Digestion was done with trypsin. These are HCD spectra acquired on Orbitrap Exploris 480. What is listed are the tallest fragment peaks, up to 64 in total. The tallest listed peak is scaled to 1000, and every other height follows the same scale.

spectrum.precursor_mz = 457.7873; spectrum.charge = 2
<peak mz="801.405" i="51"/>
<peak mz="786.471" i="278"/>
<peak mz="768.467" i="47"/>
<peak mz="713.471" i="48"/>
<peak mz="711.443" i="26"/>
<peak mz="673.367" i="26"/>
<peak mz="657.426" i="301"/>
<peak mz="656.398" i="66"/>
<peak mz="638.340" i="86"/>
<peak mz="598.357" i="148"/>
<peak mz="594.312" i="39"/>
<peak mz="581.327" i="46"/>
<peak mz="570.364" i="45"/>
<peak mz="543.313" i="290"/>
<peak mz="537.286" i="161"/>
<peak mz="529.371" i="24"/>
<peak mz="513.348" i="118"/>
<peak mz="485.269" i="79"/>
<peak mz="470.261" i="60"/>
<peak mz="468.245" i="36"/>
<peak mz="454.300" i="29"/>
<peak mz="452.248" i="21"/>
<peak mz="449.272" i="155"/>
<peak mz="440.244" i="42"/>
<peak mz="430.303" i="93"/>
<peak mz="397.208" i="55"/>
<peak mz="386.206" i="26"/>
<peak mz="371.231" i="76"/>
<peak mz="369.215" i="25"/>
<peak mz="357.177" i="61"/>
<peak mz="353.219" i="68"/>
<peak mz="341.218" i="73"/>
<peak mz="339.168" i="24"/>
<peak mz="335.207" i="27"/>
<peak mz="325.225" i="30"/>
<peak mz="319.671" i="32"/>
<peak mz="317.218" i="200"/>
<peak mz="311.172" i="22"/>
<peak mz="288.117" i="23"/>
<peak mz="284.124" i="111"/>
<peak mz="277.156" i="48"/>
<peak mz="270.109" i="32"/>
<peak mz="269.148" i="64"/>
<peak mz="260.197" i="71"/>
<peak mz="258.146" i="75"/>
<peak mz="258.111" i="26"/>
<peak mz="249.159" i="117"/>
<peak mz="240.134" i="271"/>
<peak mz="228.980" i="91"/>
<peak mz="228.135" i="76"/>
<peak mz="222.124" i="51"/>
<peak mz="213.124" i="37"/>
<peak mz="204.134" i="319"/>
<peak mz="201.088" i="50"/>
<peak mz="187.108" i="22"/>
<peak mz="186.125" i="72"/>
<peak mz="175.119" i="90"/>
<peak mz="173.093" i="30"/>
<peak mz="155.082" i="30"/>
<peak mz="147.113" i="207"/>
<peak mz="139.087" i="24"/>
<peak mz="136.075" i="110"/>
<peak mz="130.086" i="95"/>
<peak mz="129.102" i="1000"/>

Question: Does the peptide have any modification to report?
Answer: The answer is no.

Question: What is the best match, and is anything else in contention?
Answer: KEGAVIIGK [confident, 99%]

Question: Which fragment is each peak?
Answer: 147.113: y1 | 204.134: y2 | 317.218: y3 | 430.303: y4 | 529.371: y5 | 657.426: y7 | 786.471: y8 | 258.146: b2 | 386.206: b4 | 485.269: b5 | 598.357: b6 | 711.443: b7 | 768.467: b8 | 129.102: y1-H2O | 130.086: y1-NH3 | 186.125: y2-H2O | 187.108: y2-NH3 | 240.134: b2-H2O | 468.245: b5-NH3 | 581.327: b6-NH3 | 570.364: a6 | 449.272: prec-NH3++ | 228.135: int GAV | 341.218: int GAVI | 357.177: int EGAV

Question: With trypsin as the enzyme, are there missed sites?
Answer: Yes, 1; the enzyme did not cut after K1.

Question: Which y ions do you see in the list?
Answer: y1, y2, y3, y4, y5, y7 and y8.

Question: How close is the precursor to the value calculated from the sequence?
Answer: We calculate m/z 457.7871, so the error is +0.4 ppm.

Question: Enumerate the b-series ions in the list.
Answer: b2, b4, b5, b6, b7 and b8.